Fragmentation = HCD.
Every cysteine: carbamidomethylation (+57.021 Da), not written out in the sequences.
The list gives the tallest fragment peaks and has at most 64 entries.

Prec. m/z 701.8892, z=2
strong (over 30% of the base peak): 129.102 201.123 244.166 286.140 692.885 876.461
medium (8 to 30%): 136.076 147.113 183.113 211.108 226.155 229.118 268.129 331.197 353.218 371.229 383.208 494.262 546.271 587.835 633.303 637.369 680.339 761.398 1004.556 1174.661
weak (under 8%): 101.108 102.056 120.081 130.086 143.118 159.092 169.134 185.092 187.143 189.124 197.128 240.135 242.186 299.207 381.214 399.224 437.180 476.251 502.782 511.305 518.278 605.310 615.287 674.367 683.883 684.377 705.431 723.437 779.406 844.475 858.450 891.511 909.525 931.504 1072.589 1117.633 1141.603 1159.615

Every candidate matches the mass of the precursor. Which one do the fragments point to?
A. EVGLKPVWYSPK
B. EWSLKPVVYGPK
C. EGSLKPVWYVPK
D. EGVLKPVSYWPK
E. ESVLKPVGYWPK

A, that is, EVGLKPVWYSPK. b and y ion matches: 20 for A, 4 for B, 4 for C, 13 for D and 4 for E.

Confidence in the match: high
Interpreted peaks:
y1-18 129.10
y7 876.46
y2 244.17
a2 201.12
b3 286.14
prec-18^2 692.89
y3 331.20
y8 1004.56
y10 1174.66
int(PVWYS) 633.30
y2-18 226.16
y10^2 587.84
a4 371.23
b2-18 211.11
y1 147.11
y5 680.34
b3-18 268.13
immonium Y 136.08
b2 229.12
y11^2 637.37
y4 494.26
b7-18^2 353.22
y6-18 761.40
int(PVWY) 546.27
int(PVW) 383.21
y8^2 502.78
b10 1159.62
b4 399.22
y7-18 858.45
int(LK) 242.19
immonium W 159.09
b10-18 1141.60
b4-18 381.21
int(PV) 197.13
int(GLK) 299.21
y6 779.41
y1-17 130.09
b8 909.53
int(KPVW) 511.31
y9 1117.63
int(PV-28) 169.13
b9 1072.59
int(WYS) 437.18
immonium K 101.11
a1 102.06
b7 723.44
b8-18 891.51
b7-18 705.43
y4-18 476.25
int(SP) 185.09